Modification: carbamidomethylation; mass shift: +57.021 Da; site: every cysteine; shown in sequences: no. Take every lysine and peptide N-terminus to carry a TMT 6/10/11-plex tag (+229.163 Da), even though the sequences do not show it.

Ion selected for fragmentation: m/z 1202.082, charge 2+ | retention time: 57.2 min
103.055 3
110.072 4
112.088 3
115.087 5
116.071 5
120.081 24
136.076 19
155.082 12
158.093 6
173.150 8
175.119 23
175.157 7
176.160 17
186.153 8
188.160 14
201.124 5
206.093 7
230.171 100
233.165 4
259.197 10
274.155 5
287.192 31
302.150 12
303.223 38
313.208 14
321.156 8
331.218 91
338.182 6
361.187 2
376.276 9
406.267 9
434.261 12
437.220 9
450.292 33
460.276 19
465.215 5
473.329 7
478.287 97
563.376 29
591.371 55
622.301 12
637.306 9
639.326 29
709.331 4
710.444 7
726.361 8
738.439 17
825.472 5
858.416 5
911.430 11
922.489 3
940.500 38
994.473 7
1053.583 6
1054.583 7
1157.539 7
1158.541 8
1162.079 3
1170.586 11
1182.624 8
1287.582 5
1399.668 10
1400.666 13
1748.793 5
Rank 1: TFIFSDLEYM[Oxidation]GQSPGFYR - secure
Monoisotopic mass: 2402.1456 Da
Bonds covered: 13 of 17
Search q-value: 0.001
Protein match: Tryptophan--tRNA ligase, cytoplasmic (Wars1, P32921)
Protein's organism: Mus musculus
Fragment matches: 112.088 = Imm-R-17, 120.081 = Imm-F, 136.076 = Imm-Y, 155.082 = PG internal, 158.093 = y1-17, 175.119 = y1, 230.171 = cleaved tag, 302.150 = PGF internal, 303.223 = a1, 321.156 = y2-17, 331.218 = b1, 338.182 = y2, 450.292 = a2, 460.276 = b2-18, 465.215 = PGFY internal, 478.287 = b2, 563.376 = a3, 591.371 = b3, 622.301 = y5-17, 639.326 = y5, 709.331 = y6-17, 710.444 = a4, 726.361 = y6, 738.439 = b4, 825.472 = b5, 911.430 = y8, 922.489 = b6-18, 940.500 = b6, 994.473 = y9-64, 1053.583 = b7, 1054.583 = b7 M+1, 1157.539 = y10-64, 1158.541 = y10-64 M+1, 1182.624 = b8, 1399.668 = y12-64, 1400.666 = y12-64 M+1, 1748.793 = y15-64

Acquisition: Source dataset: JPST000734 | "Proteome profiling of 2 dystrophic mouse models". The material is from Mus musculus. Sample conditions: strain: C57BL/6 background; material: tibialis anterior muscle; health: mixed: healthy and Duchenne muscular dystrophy models; time: 80 weeks of age; multiplexed genotypes: wild type, mdx, mdx52 (3 mice each); fraction: IEF fraction 43. Enzyme used for proteolysis: trypsin. Instrument: Q Exactive; fragmentation: HCD.